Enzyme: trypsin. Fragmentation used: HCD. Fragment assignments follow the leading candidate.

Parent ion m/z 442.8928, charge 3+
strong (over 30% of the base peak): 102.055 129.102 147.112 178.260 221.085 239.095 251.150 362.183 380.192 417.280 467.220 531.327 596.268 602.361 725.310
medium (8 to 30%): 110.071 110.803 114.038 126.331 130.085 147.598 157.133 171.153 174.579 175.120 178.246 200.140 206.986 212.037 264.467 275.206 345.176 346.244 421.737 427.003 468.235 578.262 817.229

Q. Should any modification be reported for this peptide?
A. No, there is none to report.

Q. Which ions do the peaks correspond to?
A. y1 +K 147.112 | y2 +K 275.206 | y3 +A 346.244 | y4 +A 417.280 | y5 +N 531.327 | y6 +A 602.361 | b2 +HL 251.150 | b3 +E 380.192 | b4 +S 467.220 | b5 +E 596.268 | b6 +E 725.310 | y1-H2O 129.102 | y1-NH3 130.085 | b3-H2O 362.183 | b5-H2O 578.262 | int. AK 200.140 | imm. E 102.055 | imm. H 110.071

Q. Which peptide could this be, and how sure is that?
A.
1. HLESEEANAAKK (0.99)

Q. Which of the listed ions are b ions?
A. b2, b3, b4, b5 and b6.

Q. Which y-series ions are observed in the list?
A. y1, y2, y3, y4, y5 and y6.